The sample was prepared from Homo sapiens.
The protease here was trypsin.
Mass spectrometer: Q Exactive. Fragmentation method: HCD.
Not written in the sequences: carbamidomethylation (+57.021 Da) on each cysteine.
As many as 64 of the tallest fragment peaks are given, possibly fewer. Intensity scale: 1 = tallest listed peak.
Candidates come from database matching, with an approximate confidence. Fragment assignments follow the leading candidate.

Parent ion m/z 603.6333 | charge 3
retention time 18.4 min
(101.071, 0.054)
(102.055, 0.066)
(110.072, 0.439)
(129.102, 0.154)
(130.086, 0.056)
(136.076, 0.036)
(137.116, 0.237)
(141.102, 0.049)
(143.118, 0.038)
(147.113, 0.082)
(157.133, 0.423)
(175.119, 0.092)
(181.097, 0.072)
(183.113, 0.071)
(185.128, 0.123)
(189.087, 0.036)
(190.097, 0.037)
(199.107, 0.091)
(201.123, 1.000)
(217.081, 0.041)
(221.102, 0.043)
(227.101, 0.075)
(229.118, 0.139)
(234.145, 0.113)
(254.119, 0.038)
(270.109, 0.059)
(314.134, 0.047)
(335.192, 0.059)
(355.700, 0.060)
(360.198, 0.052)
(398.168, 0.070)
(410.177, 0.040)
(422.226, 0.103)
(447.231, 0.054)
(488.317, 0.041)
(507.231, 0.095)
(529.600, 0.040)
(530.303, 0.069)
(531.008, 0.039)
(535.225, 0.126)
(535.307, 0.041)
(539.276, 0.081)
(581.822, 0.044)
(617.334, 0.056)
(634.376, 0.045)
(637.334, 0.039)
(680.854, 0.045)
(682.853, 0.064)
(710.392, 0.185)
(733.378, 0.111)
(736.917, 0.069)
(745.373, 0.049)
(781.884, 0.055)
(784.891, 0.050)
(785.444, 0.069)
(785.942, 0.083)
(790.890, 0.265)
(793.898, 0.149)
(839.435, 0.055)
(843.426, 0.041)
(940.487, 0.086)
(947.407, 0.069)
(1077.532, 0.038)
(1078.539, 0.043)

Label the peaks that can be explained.
E immonium (102.055); y1-H2O (129.102); y1-NH3 (130.086); y1 (147.113); a2 (201.123); b2 (229.118); y2 (234.145); y3 (335.192); y4 (422.226); y5 (535.307); y10++ (581.822); y6 (634.376); y12++ (682.853); y13++ (733.378); y14-H2O++ (781.884); y14++ (790.890)

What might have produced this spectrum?
DLDTSDRKEDVLSTSK
How sure: 0.99

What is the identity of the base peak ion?
Ion: a2. m/z: 201.123. Corresponds to the first 2 residues (DL), charge 1+, minus CO.

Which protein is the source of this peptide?
RecQ-like DNA helicase BLM (BLM, P54132), residues 324 to 339.

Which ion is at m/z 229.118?
The ion at m/z 229.118 is b2, corresponding to the first 2 residues (DL), charge 1+.